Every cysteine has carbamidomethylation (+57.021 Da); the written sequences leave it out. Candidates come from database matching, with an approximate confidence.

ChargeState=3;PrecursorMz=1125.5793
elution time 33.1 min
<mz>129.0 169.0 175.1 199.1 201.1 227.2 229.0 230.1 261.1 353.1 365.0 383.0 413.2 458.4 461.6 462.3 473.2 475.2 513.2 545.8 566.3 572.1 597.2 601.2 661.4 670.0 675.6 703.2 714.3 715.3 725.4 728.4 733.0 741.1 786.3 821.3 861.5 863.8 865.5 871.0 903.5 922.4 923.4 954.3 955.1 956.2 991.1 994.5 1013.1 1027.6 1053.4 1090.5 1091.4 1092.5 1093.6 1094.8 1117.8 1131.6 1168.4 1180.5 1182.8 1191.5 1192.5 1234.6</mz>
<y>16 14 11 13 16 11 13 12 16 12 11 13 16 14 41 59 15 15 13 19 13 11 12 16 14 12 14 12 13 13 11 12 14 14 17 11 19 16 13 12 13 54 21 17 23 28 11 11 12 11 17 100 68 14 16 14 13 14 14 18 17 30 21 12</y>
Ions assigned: 175.1 [y1], 728.4 [y7], 413.2 [y8++], 922.4 [y9], 461.6 [y9++], 1090.5 [y11], 545.8 [y11++], 1191.5 [y12], 1180.5 [y24++], 261.1 [b2], 475.2 [b4], 572.1 [b5-H2O], 923.4 [y9 iso1], 1091.4 [y11 iso1], 1192.5 [y12 iso1]
Suggested sequence: MEVDDVVDLSLGSGRDPALTITPAPPPAALSNR (0.90)
Mods: none
Molecular formula: C145H240N40O50S
Calculated mass: 3373.7188 Da
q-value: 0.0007
Protein match: Simjang, isoform E (simj, M9PF79)
Location: 4-36
Observed mass: 3373.716 Da
Residues whose order the peaks leave open: M1-E2, V3-D4, D5-L9, S10-I21, P23-A24, P27-N32

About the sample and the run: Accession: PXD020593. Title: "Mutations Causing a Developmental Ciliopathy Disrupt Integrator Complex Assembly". Species in the dataset: Drosophila melanogaster and Homo sapiens. Cleaved with trypsin. For these measurements the instrument was Orbitrap Fusion. Fragment m/z values are accurate only to about 0.5.